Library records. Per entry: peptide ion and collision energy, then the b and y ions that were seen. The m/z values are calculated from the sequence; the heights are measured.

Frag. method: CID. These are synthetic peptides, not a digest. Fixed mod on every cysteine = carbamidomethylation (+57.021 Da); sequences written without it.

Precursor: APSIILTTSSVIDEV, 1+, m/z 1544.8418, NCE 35
482.297|2.8% b5 / 595.381|14.1% b6 / 661.340|8.5% y6 / 696.429|2.8% b7
748.372|5.6% y7 / 797.477|26.8% b8 / 849.420|4.2% y8 / 884.509|18.3% b9
950.468|12.7% y9 / 971.541|5.6% b10 / 1063.552|2.8% y10 / 1070.609|40.8% b11
1176.636|9.9% y11 / 1183.693|83.1% b12 / 1289.720|5.6% y12 / 1298.720|62.0% b13
1427.763|100.0% b14 / 1473.805|4.2% y14

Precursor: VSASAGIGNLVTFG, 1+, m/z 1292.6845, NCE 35
586.320|2.8% b7 / 707.372|13.9% y7 / 757.384|6.9% b9 / 820.456|4.2% y8
870.468|38.9% b10 / 877.478|27.8% y9 / 948.515|5.6% y10 / 969.536|75.0% b11
1035.547|20.8% y11 / 1070.584|30.6% b12 / 1106.584|5.6% y12 / 1193.616|2.8% y13
1217.652|100.0% b13

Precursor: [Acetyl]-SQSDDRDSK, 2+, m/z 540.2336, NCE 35
234.145|39.0% y2 / 345.140|3.0% b3 / 349.172|4.0% y3 / 411.683|12.0% y7(2+)
460.167|12.0% b4 / 467.181|7.0% b8(2+) / 505.273|37.0% y4 / 575.194|2.0% b5
620.300|32.0% y5 / 731.295|5.0% b6 / 735.327|10.0% y6 / 822.359|13.0% y7
846.322|100.0% b7 / 933.354|3.0% b8

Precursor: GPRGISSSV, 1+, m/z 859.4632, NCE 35
311.183|38.9% b3 / 368.204|5.6% b4 / 379.182|5.6% y4 / 481.288|11.1% b5
568.320|5.6% b6 / 655.352|16.7% b7 / 705.389|100.0% y7 / 742.384|55.6% b8
802.442|16.7% y8

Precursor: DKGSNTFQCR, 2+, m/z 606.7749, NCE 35
175.119|5.0% y1 / 244.129|15.0% b2 / 301.151|5.0% b3 / 335.150|15.0% y2
413.187|10.0% y6(2+) / 463.208|20.0% y3 / 485.214|15.0% y8(2+) / 502.226|5.0% b5
519.719|35.0% b9(2+) / 549.261|85.0% y9(2+) / 610.277|5.0% y4 / 711.324|30.0% y5
750.342|10.0% b7 / 825.367|20.0% y6 / 878.400|10.0% b8 / 912.399|20.0% y7
969.421|100.0% y8 / 1038.431|20.0% b9

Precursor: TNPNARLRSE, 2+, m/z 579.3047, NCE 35
216.098|15.6% b2 / 235.092|6.7% y2 / 366.212|4.4% y6(2+) / 391.194|11.1% y3
427.194|2.2% b4 / 462.262|55.6% b8(2+) / 471.759|100.0% y8(2+) / 498.231|8.9% b5
504.278|33.3% y4 / 505.778|60.0% b9(2+) / 528.781|42.2% y9(2+) / 654.332|13.3% b6
731.416|11.1% y6 / 767.416|2.2% b7 / 845.459|2.2% y7 / 923.517|4.4% b8
942.512|8.9% y8 / 1010.549|8.9% b9

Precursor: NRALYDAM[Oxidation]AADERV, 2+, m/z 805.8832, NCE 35
274.187|10.0% y2 / 403.230|95.0% y3 / 404.187|10.0% y7(2+) / 733.363|100.0% b6
747.344|15.0% b13(2+) / 878.404|60.0% y8 / 1208.536|85.0% b11

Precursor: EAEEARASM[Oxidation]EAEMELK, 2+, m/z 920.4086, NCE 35
496.211|6.0% b9(2+) / 520.280|19.0% y4 / 530.209|3.0% b5 / 560.732|9.0% b10(2+)
577.757|12.0% y10(2+) / 596.251|13.0% b11(2+) / 649.323|5.0% y5 / 660.772|36.0% b12(2+)
686.310|5.0% b6 / 691.326|100.0% y12(2+) / 720.360|14.0% y6 / 726.292|2.0% b13(2+)
755.847|28.0% y13(2+) / 757.348|7.0% b7 / 790.814|37.0% b14(2+) / 820.369|25.0% y14(2+)
844.380|26.0% b8 / 847.356|3.0% b15(2+) / 849.402|21.0% y7 / 855.887|59.0% y15(2+)
991.415|19.0% b9 / 996.438|3.0% y8 / 1083.470|3.0% y9 / 1120.458|34.0% b10
1154.507|19.0% y10 / 1191.495|28.0% b11 / 1320.537|72.0% b12 / 1381.645|6.0% y12
1580.620|77.0% b14 / 1693.704|30.0% b15

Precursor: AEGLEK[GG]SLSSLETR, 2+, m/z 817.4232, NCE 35
258.108|5.0% b3 / 276.167|22.0% y2 / 371.193|4.0% b4 / 405.209|21.0% y3
471.748|3.0% b8(2+) / 500.235|7.0% b5 / 518.293|18.0% y4 / 558.780|1.0% b10(2+)
567.809|8.0% y9(2+) / 605.325|45.0% y5 / 615.322|2.0% b11(2+) / 632.331|8.0% y10(2+)
679.844|2.0% b12(2+) / 688.873|16.0% y11(2+) / 692.357|81.0% y6 / 717.383|62.0% y12(2+)
730.367|2.0% b13(2+) / 742.373|42.0% b6 / 781.905|6.0% y13(2+) / 805.441|27.0% y7
829.405|9.0% b7 / 892.473|100.0% y8 / 942.489|30.0% b8 / 1029.521|22.0% b9
1116.553|11.0% b10 / 1134.611|44.0% y9 / 1229.637|16.0% b11 / 1263.654|23.0% y10
1358.680|17.0% b12 / 1433.759|2.0% y12 / 1459.728|6.0% b13

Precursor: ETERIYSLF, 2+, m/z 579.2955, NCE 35
166.086|16.0% y1 / 231.098|1.1% b2 / 279.170|31.9% y2 / 360.140|1.1% b3
366.202|41.5% y3 / 440.214|9.6% b7(2+) / 464.250|3.2% y7(2+) / 496.756|70.2% b8(2+)
514.774|2.1% y8(2+) / 516.241|6.4% b4 / 529.266|36.2% y4 / 629.325|26.6% b5
642.350|5.3% y5 / 792.389|71.3% b6 / 798.451|3.2% y6 / 879.421|42.6% b7
927.493|5.3% y7 / 992.505|100.0% b8